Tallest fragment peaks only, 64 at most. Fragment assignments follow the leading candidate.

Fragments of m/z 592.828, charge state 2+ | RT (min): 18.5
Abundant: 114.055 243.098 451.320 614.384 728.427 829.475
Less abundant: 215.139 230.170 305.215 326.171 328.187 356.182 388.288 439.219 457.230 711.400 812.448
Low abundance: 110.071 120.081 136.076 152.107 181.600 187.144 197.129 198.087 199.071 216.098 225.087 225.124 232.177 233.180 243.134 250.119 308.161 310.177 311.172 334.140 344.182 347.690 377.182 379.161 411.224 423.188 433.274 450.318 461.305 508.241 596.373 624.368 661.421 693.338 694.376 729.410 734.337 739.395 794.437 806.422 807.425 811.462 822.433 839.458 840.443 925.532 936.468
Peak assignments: 451.320 y_1+ | 614.384 y_2+ | 728.427 y_3+ | 829.475 y_4+ | 114.055 b_1+ | 243.098 b_2+ | 356.182 b_3+ | 457.230 b_4+ | 734.337 b_6+ | 596.373 y_2-H2O+ | 711.400 y_3-NH3+ | 811.462 y_4-H2O+ | 812.448 y_4-NH3+ | 925.532 y_5-NH3+ | 225.087 b_2-H2O+ | 439.219 b_4-H2O+ | 328.187 a_3+ | 187.144 int. LT-CO | 197.129 int. LT-H2O | 198.087 int. TN-H2O | 215.139 int. LT | 216.098 int. TN | 225.124 int. EL-H2O | 243.134 int. EL | 326.171 int. ELT-H2O | 344.182 int. ELT | 379.161 int. TNY | 136.076 immonium Y | 305.215 whole tag
Best hit: [Acetyl]-AELTNYK[TMTpro] (0.70) / [Acetyl]-AEITNYK[TMTpro] (0.30)
Neutral mass: 1183.641 Da

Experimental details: The specimen is from Mus musculus. The sample: multiplex: pooled TMTpro-16plex channels of mixed experimental conditions. Peptides were produced with trypsin as the protease. Fragmentation by HCD; spectra measured on Orbitrap Eclipse.